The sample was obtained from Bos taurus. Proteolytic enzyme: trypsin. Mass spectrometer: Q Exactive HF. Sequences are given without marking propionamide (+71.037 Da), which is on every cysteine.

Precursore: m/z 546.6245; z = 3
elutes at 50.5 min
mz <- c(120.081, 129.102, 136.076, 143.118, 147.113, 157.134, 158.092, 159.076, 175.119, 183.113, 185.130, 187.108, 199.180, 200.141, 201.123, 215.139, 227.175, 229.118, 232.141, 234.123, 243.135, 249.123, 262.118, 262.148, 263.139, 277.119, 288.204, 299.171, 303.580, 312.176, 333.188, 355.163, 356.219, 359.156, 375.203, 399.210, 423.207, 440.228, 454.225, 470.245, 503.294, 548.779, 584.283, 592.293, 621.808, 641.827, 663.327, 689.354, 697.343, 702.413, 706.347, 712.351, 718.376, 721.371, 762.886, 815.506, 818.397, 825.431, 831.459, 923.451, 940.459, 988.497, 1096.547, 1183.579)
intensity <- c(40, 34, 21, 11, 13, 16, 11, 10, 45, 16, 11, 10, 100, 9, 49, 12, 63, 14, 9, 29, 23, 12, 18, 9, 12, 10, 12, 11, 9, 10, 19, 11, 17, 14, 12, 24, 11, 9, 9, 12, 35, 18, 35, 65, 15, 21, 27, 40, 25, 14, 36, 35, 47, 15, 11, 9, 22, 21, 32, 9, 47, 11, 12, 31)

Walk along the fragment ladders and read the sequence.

A precursor at m/z 546.6245 with charge 3+ means a neutral mass of 1636.852 Da.

With water plus a proton (19.018) as the starting point, the y ladder from the C-terminus reads:
y1 175.119: +156.101 = R
y2 312.176: +137.057 = H
y3 399.210: +87.034 = S
y4 470.245: +71.035 = A
y5 584.283: +114.038 = N
y6 712.351: +128.068 = Q
y7 825.431: +113.080 = L/I
y8 940.459: +115.028 = D
y(n) 1096.547: +156.088 = a gap, perhaps R, or G + V
y(n) 1183.579: +87.032 = S
MH+ exceeds the last y ion by 454.28, corresponding to a gap (residues unknown)

The b series is read from the N-terminus and starts from a proton (1.007):
b2 227.175: +226.168 = a gap consistent with L/I + L/I
b3 356.219: +129.044 = E

The complement of y 1183.579 lies 99.07 from b 356.219: V

What the steps support is {226.168}EVS{156.088}DLQNASHR; they leave the rest open. L = Leu or Ile.

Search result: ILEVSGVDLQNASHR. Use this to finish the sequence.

226.168: IL, 226.168 by calculation
156.088: GV, 156.090 by calculation
Its calculated mass is 1636.853 Da, and the precursor gives 1636.852.

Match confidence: 0.99
Peak identities:
158.092: y1-NH3
159.076: int(AS)
175.119: y1
187.108: int(VS)
199.180: a2
201.123: int(EV-CO)
215.139: int(LE-CO)
227.175: b2
229.118: int(EV)
243.135: int(LE)
312.176: y2
356.219: b3
359.156: int(SGVD)
399.210: y3
470.245: y4
548.779: y10 2+
584.283: y5
592.293: y11 2+
641.827: y12 2+
697.343: y13-H2O 2+
706.347: y13 2+
712.351: y6
762.886: y14 2+
825.431: y7
940.459: y8
1096.547: y10
1183.579: y11
Likely also present: LANPPPMVEGEGLASR (3+), giving b2 185.130, b3 299.171, y3 333.188, y5 503.294, y7 689.354, b7 721.371, y8 818.397